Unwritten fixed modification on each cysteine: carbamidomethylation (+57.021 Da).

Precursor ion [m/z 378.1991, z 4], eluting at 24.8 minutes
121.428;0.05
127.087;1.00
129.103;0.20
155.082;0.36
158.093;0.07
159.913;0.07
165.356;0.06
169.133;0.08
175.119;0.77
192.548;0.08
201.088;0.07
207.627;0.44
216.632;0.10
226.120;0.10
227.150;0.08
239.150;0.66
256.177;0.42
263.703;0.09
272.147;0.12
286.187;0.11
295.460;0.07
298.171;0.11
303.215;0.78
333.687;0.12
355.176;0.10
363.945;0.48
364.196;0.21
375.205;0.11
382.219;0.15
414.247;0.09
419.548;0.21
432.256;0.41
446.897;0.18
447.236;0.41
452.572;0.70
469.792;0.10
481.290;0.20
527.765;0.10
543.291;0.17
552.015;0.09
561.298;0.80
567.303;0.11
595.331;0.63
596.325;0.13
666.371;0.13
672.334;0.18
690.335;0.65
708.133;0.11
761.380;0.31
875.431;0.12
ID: GPVRPQNAEEEKR (99%)
Molecular formula: C62H104N22O22
Calculated monoisotopic mass: 1508.7696 Da
Precursor error: -1.5 ppm
Intensity explained: 71%
Protein match: Zinc transporter SLC39A7 (SLC39A7, Q92504)
Protein positions: 299-311
Organism: Homo sapiens
Neutral mass: 1508.767 Da
Stretches of unproven order: R4-Q6
Annotation:
| m/z | ion |
|---|---|
| 127.087 | a2 |
| 561.298 | y4 |
| 303.215 | y2 |
| 175.119 | y1 |
| 452.572 | y11^3+ |
| 690.335 | y5 |
| 363.945 | y12^4+ |
| 207.627 | y3-H2O^2+ |
| 256.177 | VR internal |
| 432.256 | y3 |
| 155.082 | b2 |
| 761.380 | y6 |
| 419.548 | y10^3+ |
| 364.196 | y12^4+ isotope |
| 481.290 | VRPQ internal |
| 672.334 | y5-H2O |
| 543.291 | y4-H2O |
| 382.219 | RPQ internal |
| 272.147 | y4-H2O^2+ |
| 875.431 | y7 |
| 286.187 | y2-NH3 |
| 375.205 | b7^2+ |
| 216.632 | y3^2+ |
| 226.120 | PQ internal |
| 414.247 | y3-H2O |
| 158.093 | y1-NH3 |
| 201.088 | AE internal |

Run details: The sample was taken from Homo sapiens. Fragmented using HCD.